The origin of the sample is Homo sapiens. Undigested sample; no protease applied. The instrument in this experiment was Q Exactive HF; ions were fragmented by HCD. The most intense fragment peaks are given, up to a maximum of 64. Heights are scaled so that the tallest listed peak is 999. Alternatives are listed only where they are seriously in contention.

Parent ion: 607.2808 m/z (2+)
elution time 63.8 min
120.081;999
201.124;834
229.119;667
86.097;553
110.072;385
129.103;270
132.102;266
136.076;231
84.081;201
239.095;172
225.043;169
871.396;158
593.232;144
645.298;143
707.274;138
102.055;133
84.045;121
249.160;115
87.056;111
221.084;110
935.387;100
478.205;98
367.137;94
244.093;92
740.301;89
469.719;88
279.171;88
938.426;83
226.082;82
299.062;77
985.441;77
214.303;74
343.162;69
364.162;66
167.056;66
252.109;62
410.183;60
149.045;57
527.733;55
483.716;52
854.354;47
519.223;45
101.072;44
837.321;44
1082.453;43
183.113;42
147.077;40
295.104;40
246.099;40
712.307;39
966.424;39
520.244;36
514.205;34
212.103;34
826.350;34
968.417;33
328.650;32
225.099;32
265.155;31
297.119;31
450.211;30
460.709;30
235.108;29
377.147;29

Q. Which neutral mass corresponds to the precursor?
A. By the relation M = (m/z − 1.00728) × 2, M is 1212.547 Da.

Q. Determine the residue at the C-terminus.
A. L/I = leucine or isoleucine.

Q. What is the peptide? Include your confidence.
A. VENPEHNDFL
Probability correct: 0.99
Alternative assignments: none found

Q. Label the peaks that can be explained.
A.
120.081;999 imm F
201.124;834 a2+
229.119;667 b2+
86.097;553 imm L/I
110.072;385 imm H
129.103;270 ?
132.102;266 y1+
136.076;231 ?
84.081;201 ?
239.095;172 ?
225.043;169 ?
871.396;158 y7+
593.232;144 int PEHND
645.298;143 y5+
707.274;138 ?
102.055;133 imm E
84.045;121 imm E-H2O
249.160;115 ?
87.056;111 imm N
221.084;110 ?
935.387;100 b8+
478.205;98 int NPEH
367.137;94 int HND
244.093;92 int EN
740.301;89 int PEHNDF
469.719;88 ?
279.171;88 y2+
938.426;83 ?
226.082;82 int EN-H2O
299.062;77 ?
985.441;77 y8+
214.303;74 ?
343.162;69 b3+
364.162;66 int PEH
167.056;66 ?
252.109;62 int HN
410.183;60 ?
149.045;57 ?
527.733;55 ?
483.716;52 ?
854.354;47 ?
519.223;45 ?
101.072;44 ?
837.321;44 ?
1082.453;43 b9+
183.113;42 ?
147.077;40 ?
295.104;40 ?
246.099;40 ?
712.307;39 ?
966.424;39 ?
520.244;36 ?
514.205;34 int HNDF
212.103;34 int NP
826.350;34 ?
968.417;33 y8-NH3+
328.650;32 ?
225.099;32 ?
265.155;31 ?
297.119;31 ?
450.211;30 ?
460.709;30 ?
235.108;29 ?
377.147;29 int NDF

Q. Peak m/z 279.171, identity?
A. m/z 279.171 is assigned as y2+, that is, the last 2 residues (FL), charge 1+.

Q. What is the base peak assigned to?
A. At m/z 120.081: imm F, corresponding to the immonium ion of phenylalanine.

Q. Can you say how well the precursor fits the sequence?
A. m/z (calc) = 607.2778; error = +4.9 ppm.

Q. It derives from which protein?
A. Septin-2 (SEPTIN2, Q15019), residues 265 to 274.